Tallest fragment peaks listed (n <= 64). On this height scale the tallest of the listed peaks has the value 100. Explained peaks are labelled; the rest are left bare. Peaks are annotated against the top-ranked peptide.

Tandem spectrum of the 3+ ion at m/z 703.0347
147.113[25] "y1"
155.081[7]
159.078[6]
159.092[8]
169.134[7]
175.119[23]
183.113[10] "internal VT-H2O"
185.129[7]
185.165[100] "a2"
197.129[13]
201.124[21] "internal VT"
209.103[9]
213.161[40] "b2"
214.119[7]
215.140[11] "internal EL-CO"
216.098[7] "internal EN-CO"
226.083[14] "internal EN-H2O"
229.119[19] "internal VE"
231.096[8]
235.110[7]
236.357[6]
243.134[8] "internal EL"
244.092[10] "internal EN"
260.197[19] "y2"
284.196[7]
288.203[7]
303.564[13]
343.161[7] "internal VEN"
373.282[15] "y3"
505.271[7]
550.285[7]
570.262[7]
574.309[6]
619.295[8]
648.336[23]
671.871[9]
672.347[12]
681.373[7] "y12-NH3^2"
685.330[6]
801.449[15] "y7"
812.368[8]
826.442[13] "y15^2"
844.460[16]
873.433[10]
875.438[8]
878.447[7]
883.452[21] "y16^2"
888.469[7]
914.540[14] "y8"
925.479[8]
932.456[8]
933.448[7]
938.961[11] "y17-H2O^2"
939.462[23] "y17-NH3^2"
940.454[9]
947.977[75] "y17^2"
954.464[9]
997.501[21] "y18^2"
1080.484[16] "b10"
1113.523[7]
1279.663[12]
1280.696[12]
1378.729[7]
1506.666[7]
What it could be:
* IVENSDAVTEILNNAELLK with a sodium ion in place of a proton (+21.982 Da) (unlocalised) (prob. 0.90)
Species: Bos taurus

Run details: Material from Bos taurus was analysed. The sample: strain: German Holstein; material: kidney cortex and medulla; medium: total mixed ration, 15% crude protein. Enzyme: trypsin. The mass spectrometer was Q Exactive HF.